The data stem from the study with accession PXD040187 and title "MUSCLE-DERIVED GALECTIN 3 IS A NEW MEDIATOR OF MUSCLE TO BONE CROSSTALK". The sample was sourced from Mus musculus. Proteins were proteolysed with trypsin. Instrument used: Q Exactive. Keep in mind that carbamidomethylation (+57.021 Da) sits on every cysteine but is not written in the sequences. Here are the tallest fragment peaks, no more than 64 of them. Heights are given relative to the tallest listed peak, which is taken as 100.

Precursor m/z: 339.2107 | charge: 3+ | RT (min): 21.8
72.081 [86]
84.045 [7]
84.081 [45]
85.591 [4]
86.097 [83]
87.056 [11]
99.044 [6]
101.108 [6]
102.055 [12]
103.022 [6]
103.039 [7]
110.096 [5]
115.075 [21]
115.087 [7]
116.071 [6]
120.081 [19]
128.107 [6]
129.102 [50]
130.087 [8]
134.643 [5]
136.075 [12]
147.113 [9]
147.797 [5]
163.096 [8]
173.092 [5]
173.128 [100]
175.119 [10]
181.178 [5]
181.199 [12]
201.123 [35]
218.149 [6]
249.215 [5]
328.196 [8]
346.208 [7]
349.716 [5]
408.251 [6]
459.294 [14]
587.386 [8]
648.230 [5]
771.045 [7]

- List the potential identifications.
  SIVEKIQAK (very high, 99%)

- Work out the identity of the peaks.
  147.11 [y1], 218.15 [y2], 346.21 [y3], 459.29 [y4], 587.39 [y5], 408.25 [y7++], 201.12 [b2], 129.10 [y1-H2O], 130.09 [y1-NH3], 328.20 [y3-H2O], 349.72 [y6-H2O++], 173.13 [a2], 72.08 [Imm-V], 84.05 [Imm-E-H2O], 84.08 [Imm-K-NH3], 86.10 [Imm-L/I], 101.11 [Imm-K], 102.06 [Imm-E]

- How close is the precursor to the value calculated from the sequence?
  Theoretical m/z = 339.2097, thus error = +2.9 ppm.

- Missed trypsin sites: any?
  Cleavage did not occur after K5; the total is 1.